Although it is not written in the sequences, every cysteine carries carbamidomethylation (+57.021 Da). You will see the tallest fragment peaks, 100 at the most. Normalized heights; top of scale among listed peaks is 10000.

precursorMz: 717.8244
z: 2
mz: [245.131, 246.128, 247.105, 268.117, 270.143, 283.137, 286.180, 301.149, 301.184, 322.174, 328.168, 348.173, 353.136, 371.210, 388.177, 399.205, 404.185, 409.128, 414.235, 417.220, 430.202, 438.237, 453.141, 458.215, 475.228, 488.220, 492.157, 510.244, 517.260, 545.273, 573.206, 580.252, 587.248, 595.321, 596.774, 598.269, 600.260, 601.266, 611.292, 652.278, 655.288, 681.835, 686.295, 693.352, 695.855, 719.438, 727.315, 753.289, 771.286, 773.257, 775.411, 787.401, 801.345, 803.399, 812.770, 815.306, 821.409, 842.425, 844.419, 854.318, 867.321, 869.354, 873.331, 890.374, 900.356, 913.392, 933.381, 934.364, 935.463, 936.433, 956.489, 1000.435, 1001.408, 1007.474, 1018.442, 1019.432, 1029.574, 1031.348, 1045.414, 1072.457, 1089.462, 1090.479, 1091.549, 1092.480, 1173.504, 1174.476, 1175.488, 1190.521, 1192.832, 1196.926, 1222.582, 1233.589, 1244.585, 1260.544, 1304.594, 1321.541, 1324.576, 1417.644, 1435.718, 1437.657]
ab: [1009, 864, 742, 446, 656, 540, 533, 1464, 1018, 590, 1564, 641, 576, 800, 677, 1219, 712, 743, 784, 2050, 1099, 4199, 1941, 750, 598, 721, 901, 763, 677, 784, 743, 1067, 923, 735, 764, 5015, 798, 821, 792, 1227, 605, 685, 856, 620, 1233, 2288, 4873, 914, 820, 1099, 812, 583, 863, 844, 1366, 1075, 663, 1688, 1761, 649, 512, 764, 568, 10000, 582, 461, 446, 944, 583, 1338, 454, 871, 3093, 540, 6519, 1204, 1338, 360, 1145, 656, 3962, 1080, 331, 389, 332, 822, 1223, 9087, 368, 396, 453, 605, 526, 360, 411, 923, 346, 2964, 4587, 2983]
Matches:
1) IMTAQYECYQK - firm, 99%
Molecular formula: C62H95N15O20S2
Calculated mass: 1433.6319 Da
Precursor mass error: +1.6 ppm
Explained intensity: 46%
Taxon: Homo sapiens
Neutral mass: 1433.634 Da
Residues the ladder does not order: Y9-K11
Marked peaks: y6+ at 890.37, y9+ at 1190.52, y7+ at 1018.44, y4+ at 598.27, y5+ at 727.32, y3+ at 438.24, y8+ at 1089.46, y7-NH3+ at 1001.41, b4+ at 417.22, b3-H2O+ at 328.17, internal-TAQ at 301.15, y10-H2O++ at 652.28, b4-H2O+ at 399.21, b2+ at 245.13, y9-NH3++ at 587.25, y10+ at 1321.54, y7-H2O+ at 1000.44, b5+ at 545.27, y8-NH3+ at 1072.46, y6-NH3+ at 873.33, y9-NH3+ at 1173.50

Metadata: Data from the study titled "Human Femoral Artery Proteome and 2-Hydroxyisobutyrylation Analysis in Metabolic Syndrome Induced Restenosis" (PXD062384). Organism(s): Homo sapiens. The sample was digested using trypsin. Spectra from timsTOF Pro. Charge deconvolution was applied to those fragments whose charge was readable.